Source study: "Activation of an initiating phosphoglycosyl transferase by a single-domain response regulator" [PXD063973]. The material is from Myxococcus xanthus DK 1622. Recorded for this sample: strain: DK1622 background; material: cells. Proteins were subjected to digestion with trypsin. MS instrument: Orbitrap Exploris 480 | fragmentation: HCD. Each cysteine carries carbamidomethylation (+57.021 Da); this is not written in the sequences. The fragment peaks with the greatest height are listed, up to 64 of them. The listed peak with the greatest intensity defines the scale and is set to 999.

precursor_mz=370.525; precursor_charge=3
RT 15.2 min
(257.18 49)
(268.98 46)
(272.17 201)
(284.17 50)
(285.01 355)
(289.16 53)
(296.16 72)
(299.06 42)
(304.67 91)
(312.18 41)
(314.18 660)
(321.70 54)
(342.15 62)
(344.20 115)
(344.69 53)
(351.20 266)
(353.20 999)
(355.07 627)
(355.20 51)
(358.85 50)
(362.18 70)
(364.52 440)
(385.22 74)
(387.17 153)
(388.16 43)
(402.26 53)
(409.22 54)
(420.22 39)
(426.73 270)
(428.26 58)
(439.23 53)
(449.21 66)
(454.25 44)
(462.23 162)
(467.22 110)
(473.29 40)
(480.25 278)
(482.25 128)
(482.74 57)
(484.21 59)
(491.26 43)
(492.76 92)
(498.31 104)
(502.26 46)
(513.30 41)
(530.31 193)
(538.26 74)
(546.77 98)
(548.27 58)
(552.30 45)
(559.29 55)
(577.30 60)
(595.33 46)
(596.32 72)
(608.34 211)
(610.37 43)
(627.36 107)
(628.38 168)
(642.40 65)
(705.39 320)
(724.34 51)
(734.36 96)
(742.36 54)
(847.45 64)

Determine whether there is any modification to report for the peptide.
No reportable modification.

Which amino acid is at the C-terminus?
It is lysine (K).

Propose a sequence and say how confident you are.
QEFPKEFGK (0.99)

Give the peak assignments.
351.20: y3 +FGK; 480.25: y4 +E; 608.34: y5 +K; 304.67: y5^2; 705.39: y6 +P; 353.20: y6^2; 426.73: y7^2 +F; 491.26: y8^2 +E; 462.23: y4-H2O; 296.16: y5-NH3^2; 344.20: y6-H2O^2; 482.25: y8-H2O^2; 482.74: y8-NH3^2; 387.17: b3-H2O; 364.52: prec-H2O^3; 355.20: int(PKE); 502.26: int(EFPK); 559.29: int(PKEFG)

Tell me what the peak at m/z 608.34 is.
m/z: 608.34 | Ion: y5 | Description: the last 5 residues (KEFGK), charge 1+

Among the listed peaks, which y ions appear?
y3, y4, y5, y6, y7 and y8.